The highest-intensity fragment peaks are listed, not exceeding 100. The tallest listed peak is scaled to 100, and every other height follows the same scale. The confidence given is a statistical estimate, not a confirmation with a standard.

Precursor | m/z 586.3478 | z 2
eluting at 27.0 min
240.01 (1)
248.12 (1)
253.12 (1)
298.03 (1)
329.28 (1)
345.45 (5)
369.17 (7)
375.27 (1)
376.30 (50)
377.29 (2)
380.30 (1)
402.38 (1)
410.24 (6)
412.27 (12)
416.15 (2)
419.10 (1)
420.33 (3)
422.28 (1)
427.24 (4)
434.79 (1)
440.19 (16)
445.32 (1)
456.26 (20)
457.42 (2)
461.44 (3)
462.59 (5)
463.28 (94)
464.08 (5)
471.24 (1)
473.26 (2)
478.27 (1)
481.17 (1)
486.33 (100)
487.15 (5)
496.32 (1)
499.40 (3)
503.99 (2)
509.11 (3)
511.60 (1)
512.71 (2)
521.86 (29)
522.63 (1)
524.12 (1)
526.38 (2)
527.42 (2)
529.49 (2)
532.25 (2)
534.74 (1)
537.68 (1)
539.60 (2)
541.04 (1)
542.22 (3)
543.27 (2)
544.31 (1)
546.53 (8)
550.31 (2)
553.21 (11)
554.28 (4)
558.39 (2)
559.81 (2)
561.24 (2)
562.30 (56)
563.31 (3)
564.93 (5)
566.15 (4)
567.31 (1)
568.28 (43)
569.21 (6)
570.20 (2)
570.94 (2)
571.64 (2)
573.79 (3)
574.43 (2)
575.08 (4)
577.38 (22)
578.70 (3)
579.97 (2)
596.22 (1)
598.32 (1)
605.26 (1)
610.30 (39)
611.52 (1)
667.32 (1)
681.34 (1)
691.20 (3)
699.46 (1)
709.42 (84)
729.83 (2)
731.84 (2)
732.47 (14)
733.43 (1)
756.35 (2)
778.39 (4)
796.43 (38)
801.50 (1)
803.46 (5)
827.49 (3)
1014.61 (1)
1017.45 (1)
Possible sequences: {"[+42.0106]-SAPAAK[+42.0106]VSK[+229.1629]": "confident"}
Mods: acetylation on the N-terminus, acetylation on K6 and a TMT 6/10/11-plex tag on K9
Formula: C49[13C]4H91N12[15N]O16
Intensity explained: 71%
Species: Homo sapiens
Neutral mass: 1170.681 Da
Order not fixed by the main ion series: P3-A4
Fragment matches:
mz,ion
376.30,y1
463.28,y2
562.30,y3
732.47,y4
803.46,y5
486.33,y7++
521.86,y8++
369.17,b4
440.19,b5
610.30,b6
709.42,b7
796.43,b8
778.39,b8-H2O
412.27,a5
577.38,parent-H2O++
377.29,y1 isotope
464.08,y2 isotope
563.31,y3 isotope
733.43,y4 isotope

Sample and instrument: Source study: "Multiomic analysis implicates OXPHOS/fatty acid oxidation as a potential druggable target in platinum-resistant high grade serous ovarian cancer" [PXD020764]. The sample under study is from Homo sapiens. Conditions of this sample: material: cells; health: high grade serous ovarian cancer; extract: acetyl-lysine peptide enrichment (acetylome); multiplexed conditions: cell line pairs (platinum-sensitive and resistant), carboplatin 8 h, 24 h or vehicle, plus bridge channel. The enzyme used for digestion was trypsin. Instrument: Orbitrap Fusion, CID. MS2 resolution: low (0.5 m/z tolerance).